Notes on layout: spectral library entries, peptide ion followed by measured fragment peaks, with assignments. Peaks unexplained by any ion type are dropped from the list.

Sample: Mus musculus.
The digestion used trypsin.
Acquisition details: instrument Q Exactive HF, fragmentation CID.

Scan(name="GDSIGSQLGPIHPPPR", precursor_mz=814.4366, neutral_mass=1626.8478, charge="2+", m_z=[352.197, 369.225, 430.195, 466.278, 492.296, 517.231, 603.343, 621.310, 627.268, 684.901, 728.410, 728.913, 740.346, 758.363, 870.496, 983.575, 1162.581, 1255.692, 1627.854], I=[2, 1, 2, 17, 2, 1, 3, 1, 2, 1, 3, 4, 1, 4, 16, 4, 11, 7, 100], label=["y3-NH3", "y3", "b5", "y4", "y9^2", "b6", "y5", "b13-H2O^2", "b7-H2O", "y13^2", "y14^2", "y14^2 M+1", "b8-H2O", "b8", "y8", "y9", "b12", "y12", "parent"])
Assignment confidence: 0.99

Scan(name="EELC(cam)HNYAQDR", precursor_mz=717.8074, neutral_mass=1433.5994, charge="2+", m_z=[259.094, 372.177, 418.208, 452.206, 489.243, 532.223, 635.283, 641.270, 652.307, 669.262, 765.304, 766.348, 783.309, 903.407, 1063.435, 1176.517, 1305.559, 1434.606], I=[3, 2, 1, 2, 5, 1, 2, 3, 3, 4, 1, 9, 3, 10, 5, 10, 4, 100], label=["b2", "b3", "y3", "y7^2", "y4", "y8^2", "y5-NH3", "a5", "y5", "b5", "b6-H2O", "y6", "b6", "y7", "y8", "y9", "y10", "parent"])
Assignment confidence: 0.99

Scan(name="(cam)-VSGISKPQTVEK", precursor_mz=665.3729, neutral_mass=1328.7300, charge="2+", m_z=[226.118, 283.137, 301.150, 330.165, 386.239, 476.277, 483.255, 519.285, 543.810, 612.338, 683.374, 701.383, 726.416, 811.479, 829.484, 898.490, 916.517, 1029.591, 1036.570, 1054.601, 1086.616, 1087.622, 1155.644, 1173.639, 1183.614, 1329.736], I=[2, 5, 4, 2, 2, 1, 6, 2, 3, 1, 8, 43, 2, 3, 9, 1, 40, 2, 2, 1, 8, 9, 2, 36, 1, 100], label=["b2-H2O", "b3-H2O", "b3", "internal TVE", "internal GISK", "y4", "b5-H2O", "b10-NH3^2", "y10^2", "b6-NH3", "y6-H2O", "y6", "b7", "y7-H2O", "y7", "y8-H2O", "y8", "y9", "b10-H2O", "b10", "y10", "y10 M+1", "y11-H2O", "y11", "b11", "parent"])
Assignment confidence: 0.85